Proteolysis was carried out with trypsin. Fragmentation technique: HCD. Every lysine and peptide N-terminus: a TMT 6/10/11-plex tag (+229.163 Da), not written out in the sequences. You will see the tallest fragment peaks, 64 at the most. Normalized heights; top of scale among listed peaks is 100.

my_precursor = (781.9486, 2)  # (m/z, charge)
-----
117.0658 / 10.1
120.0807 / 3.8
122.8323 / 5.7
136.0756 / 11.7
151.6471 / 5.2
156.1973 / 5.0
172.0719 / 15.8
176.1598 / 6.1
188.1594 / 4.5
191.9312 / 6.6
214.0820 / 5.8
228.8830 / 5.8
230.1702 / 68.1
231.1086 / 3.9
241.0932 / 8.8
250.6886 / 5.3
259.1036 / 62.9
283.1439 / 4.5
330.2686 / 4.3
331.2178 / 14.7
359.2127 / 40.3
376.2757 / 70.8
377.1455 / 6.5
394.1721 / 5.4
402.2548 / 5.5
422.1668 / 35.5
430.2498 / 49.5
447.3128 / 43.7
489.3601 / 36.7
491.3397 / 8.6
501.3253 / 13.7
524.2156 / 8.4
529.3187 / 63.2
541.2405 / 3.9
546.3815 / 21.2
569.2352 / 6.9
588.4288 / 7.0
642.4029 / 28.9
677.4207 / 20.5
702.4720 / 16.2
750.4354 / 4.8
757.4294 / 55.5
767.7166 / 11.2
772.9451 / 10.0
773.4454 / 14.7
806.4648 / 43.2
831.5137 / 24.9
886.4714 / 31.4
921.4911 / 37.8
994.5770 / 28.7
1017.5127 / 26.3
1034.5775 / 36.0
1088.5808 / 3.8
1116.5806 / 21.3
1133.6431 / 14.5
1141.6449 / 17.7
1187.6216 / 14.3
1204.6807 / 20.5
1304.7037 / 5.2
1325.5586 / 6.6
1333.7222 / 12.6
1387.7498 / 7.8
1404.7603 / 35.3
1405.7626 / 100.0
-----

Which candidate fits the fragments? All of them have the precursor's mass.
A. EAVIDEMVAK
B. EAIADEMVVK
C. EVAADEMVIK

A - EAVIDEMVAK. b and y ions matched to peaks: 18 for A, 6 for B and 8 for C.

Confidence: confident
Peak labels: 230.17 is intact tag, 331.22 is a1, 359.21 is b1, 376.28 is y1, 402.25 is a2, 430.25 is b2, 447.31 is y2, 501.33 is a3, 529.32 is b3, 546.38 is y3, 642.40 is b4, 677.42 is y4, 757.43 is b5, 772.95 is precursor-18^2, 773.45 is precursor-18^2 isotope, 806.46 is y5, 886.47 is b6, 921.49 is y6, 1017.51 is b7, 1034.58 is y7, 1088.58 is a8, 1116.58 is b8, 1133.64 is y8, 1187.62 is b9, 1204.68 is y9